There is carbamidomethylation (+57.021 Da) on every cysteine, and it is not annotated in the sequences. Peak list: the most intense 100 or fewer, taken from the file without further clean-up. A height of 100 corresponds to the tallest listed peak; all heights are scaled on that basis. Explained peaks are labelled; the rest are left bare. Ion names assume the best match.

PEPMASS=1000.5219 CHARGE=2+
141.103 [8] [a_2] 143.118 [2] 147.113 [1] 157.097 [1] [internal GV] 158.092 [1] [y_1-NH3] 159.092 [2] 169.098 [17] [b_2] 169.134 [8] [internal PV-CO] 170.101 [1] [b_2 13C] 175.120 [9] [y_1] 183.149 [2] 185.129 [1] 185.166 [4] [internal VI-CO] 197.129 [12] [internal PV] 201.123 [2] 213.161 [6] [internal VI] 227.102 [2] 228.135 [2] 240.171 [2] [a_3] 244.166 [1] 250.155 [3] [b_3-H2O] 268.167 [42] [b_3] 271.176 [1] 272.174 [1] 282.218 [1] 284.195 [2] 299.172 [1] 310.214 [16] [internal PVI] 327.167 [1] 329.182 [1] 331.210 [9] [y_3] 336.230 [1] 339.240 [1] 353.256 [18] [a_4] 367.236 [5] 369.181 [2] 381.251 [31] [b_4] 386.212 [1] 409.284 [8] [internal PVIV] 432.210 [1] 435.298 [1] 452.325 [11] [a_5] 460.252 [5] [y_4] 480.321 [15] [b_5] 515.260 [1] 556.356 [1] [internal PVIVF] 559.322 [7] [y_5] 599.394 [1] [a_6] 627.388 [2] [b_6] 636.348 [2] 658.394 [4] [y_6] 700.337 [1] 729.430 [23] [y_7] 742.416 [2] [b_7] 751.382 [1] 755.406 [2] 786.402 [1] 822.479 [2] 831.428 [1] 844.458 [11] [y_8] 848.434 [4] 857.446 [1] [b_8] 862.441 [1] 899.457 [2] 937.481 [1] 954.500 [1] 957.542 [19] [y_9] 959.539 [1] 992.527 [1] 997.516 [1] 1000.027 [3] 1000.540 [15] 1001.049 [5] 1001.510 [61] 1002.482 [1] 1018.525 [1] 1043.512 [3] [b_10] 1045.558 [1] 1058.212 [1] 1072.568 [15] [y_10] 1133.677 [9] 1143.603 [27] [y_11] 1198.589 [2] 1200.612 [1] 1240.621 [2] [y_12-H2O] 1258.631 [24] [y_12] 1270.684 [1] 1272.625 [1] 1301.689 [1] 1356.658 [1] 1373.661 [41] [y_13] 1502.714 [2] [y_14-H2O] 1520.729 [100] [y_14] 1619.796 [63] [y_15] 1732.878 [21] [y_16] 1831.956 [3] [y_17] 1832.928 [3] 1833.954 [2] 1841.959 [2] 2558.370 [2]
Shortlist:
#1 APVIVFDDADLDAVVEGVR | very high
Chemical formula: C89H142N22O30
Calculated monoisotopic mass: 1999.0262 Da
Error: +1.5 ppm
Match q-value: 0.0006
Order not fixed by the main ion series: A1-P2, G17-V18

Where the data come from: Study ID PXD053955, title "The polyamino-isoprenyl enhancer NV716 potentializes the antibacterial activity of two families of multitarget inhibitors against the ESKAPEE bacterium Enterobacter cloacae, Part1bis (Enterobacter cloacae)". Material from Enterobacter cloacae was analysed. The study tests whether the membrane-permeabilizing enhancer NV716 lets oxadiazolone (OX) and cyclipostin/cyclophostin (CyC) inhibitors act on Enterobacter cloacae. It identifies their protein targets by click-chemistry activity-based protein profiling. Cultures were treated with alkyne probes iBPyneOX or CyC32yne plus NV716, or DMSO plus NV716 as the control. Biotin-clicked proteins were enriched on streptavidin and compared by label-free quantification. Conditions of this sample: strain: ATCC 23355; material: cell lysate; extract: streptavidin enrichment of click-labelled proteins. Protein cleavage by trypsin. For these measurements the instrument was Q Exactive Plus. Fragments with a clear isotope pattern were recalculated as singly charged ions.